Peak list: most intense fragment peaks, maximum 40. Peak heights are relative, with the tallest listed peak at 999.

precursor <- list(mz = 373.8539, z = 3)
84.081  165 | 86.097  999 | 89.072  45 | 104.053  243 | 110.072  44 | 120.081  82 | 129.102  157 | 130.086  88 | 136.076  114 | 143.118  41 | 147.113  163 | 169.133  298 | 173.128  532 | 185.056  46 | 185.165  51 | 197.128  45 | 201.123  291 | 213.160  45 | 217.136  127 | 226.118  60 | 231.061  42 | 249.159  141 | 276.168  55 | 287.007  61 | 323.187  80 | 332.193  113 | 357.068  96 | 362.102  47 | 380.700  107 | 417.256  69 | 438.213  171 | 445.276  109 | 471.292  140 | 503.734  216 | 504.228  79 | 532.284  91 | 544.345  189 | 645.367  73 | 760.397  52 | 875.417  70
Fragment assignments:
  84.081 K-17 immonium
  86.097 L/I immonium
  104.053 M immonium
  129.102 y1-18
  130.086 y1-17
  147.113 y1
  217.136 a2
  231.061 internal DD
  323.187 y5^2
  362.102 internal MDD
  380.700 y6^2
  417.256 y3
  438.213 y7^2
  503.734 y8^2
  532.284 y4
  645.367 y5
  760.397 y6
  875.417 y7
ID: LMDDLDRNK - high, 99%
Modifications: none
Formula: C45H78N14O17S
Explained intensity: 52%
Bonds covered: 7 of 8
From protein: Protein S100-A6 (S100a6, P14069)
Position in protein: 56-64

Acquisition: Taxonomy: Mus musculus. Recorded for this sample: material: retina; genotype: Pde6b rd10 homozygous; health: retinitis pigmentosa model; time: postnatal day 38; setting: dark rearing to postnatal day 28, then cyclic light rearing for 9 days; sex: male. Digestion enzyme: trypsin. Recorded with HCD fragmentation (instrument: Q Exactive).